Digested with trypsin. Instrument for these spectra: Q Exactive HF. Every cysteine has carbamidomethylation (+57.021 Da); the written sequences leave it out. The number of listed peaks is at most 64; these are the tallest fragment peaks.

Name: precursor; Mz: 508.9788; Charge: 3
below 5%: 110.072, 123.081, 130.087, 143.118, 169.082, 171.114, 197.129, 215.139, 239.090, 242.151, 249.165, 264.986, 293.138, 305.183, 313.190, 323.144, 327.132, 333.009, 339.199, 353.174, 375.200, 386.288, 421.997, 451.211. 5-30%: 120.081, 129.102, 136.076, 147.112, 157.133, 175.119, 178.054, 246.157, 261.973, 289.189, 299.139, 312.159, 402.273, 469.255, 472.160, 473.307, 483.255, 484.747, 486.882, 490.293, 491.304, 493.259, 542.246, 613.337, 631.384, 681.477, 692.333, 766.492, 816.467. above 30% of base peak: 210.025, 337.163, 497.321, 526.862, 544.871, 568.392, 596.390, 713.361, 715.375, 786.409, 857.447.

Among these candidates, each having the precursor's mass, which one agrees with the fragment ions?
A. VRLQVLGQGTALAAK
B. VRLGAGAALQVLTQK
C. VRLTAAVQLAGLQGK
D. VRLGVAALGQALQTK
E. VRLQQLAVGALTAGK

The peptide is VRLQVLGQGTALAAK (A). Matching the b and y ions to the spectrum gives 10 for A, 4 for B, 1 for C, 2 for D and 4 for E.

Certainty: 0.99
Annotation: {"b5": 596.390, "a5": 568.392, "b4": 497.321, "y9": 816.467, "b7": 766.492, "y7": 631.384, "y5": 473.307, "y1-H2O": 129.102, "b2-NH3++": 120.081, "y1": 147.112, "y4": 402.273, "y3": 289.189, "b4++": 249.165, "y1-NH3": 130.087}